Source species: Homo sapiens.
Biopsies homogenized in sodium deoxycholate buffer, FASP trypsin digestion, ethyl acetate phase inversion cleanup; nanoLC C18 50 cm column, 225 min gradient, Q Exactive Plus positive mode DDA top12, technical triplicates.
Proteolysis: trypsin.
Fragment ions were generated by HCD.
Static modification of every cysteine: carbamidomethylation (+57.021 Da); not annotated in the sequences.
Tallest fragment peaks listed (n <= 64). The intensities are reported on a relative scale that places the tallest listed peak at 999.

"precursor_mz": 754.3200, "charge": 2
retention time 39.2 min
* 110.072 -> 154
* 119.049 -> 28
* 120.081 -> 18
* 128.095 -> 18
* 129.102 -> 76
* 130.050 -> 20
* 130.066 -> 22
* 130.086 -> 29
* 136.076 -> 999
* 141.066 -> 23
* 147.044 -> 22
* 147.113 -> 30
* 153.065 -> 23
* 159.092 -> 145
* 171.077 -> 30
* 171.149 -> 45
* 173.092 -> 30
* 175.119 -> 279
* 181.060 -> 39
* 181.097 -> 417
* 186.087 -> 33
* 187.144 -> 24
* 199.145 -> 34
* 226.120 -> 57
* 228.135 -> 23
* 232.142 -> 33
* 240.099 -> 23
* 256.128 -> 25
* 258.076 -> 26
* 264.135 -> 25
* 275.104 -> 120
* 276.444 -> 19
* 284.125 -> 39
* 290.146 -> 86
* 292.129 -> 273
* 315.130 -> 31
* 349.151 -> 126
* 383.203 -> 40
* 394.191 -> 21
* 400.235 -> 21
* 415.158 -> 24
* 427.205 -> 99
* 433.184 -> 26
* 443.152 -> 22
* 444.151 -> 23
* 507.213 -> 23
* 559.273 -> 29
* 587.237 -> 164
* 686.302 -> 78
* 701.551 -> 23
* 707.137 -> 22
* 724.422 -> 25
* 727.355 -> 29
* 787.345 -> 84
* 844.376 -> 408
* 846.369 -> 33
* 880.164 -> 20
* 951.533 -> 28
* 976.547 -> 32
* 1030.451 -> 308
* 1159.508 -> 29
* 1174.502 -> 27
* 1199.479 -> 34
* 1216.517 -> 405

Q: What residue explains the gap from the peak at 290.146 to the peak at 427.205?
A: The residue matching the gap of 137.059 is histidine (H), residue mass 137.059.

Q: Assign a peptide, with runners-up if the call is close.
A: YQGEWGTVCHDR [near certain, 99%]

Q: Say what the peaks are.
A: 110.07: Imm-H, 136.08: Imm-Y, 159.09: Imm-W, 175.12: y1, 186.09: QG internal, 264.14: a2, 275.10: b2-17, 290.15: y2, 292.13: b2, 315.13: QGE internal, 349.15: b3, 427.21: y3, 507.21: y8-17^2+, 587.24: y4, 686.30: y5, 844.38: y7, 1030.45: y8, 1216.52: y10

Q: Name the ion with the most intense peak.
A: At m/z 136.076: Imm-Y, corresponding to the immonium ion of tyrosine.

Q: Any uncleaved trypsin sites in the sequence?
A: No, none.

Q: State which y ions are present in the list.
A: y1, y2, y3, y4, y5, y7, y8 and y10.